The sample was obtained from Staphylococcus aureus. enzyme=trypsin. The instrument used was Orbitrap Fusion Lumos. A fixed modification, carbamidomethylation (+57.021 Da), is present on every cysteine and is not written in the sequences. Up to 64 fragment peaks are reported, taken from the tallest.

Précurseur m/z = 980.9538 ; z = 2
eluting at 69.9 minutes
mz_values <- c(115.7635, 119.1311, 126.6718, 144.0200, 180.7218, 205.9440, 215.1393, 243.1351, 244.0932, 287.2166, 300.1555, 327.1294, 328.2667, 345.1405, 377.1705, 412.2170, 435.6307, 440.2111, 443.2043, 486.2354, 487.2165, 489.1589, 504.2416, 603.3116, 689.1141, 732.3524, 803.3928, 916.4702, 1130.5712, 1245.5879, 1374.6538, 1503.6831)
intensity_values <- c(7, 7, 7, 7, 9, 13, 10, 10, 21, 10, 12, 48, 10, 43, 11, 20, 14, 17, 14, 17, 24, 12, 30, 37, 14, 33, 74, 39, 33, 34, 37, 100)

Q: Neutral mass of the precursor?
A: From (m/z − 1.00728) × 2 we get 1959.893 Da.

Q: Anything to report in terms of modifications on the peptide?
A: No, none.

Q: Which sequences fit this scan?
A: AGDTIEEDDVLAEVQNDK (confidence 0.99)

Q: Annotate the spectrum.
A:
504.2416	y4
603.3116	y5
732.3524	y6
803.3928	y7
916.4702	y8
1130.5712	y10
1245.5879	y11
1503.6831	y13
244.0932	b3
345.1405	b4
486.2354	y4-H2O
487.2165	y4-NH3
327.1294	b4-H2O
440.2111	b5-H2O
215.1393	int TI
243.1351	int IE
300.1555	int AEV

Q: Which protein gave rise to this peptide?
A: Dihydrolipoyllysine-residue acetyltransferase component of pyruvate dehydrogenase complex (pdhC, Q59821), residues 26 to 43 (other genes whose proteins hold it: 1).